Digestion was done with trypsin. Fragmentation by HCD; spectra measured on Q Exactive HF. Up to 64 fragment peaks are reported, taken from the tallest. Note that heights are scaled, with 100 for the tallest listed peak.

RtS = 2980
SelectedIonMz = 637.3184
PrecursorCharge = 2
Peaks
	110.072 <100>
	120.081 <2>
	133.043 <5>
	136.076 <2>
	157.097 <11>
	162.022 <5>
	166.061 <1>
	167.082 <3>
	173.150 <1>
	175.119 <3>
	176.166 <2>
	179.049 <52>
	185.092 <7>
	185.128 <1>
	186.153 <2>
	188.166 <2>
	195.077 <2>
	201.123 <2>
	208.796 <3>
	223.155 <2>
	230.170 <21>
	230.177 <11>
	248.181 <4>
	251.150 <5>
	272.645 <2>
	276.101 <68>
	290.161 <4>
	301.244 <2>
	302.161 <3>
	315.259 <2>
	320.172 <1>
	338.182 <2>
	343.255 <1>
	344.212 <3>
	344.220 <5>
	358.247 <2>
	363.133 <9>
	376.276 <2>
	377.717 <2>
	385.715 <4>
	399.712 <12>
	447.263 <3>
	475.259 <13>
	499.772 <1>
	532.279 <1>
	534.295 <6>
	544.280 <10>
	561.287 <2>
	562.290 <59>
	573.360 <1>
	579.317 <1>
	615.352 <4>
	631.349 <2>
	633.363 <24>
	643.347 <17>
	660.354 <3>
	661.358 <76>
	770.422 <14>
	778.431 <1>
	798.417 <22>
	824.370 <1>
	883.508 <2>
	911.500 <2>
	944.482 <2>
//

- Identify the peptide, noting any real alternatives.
  1. [TMT6plex]-NMSVHLSPC[Carbamidomethyl] | 99%

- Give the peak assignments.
  110.072: immonium H; 133.043: immonium C(cam); 157.097: int SP-28; 167.082: int SP-18; 179.049: y1; 185.092: int SP; 201.123: int LS; 223.155: int HL-28; 230.170: intact tag; 251.150: int HL; 276.101: y2; 320.172: int HLS-18; 338.182: int HLS; 344.212: b1; 363.133: y3; 399.712: b5^2; 447.263: a2; 475.259: b2; 499.772: b7^2; 534.295: a3; 544.280: b3-18; 562.290: b3; 633.363: a4; 643.347: b4-18; 661.358: b4; 770.422: a5; 798.417: b5; 883.508: a6; 911.500: b6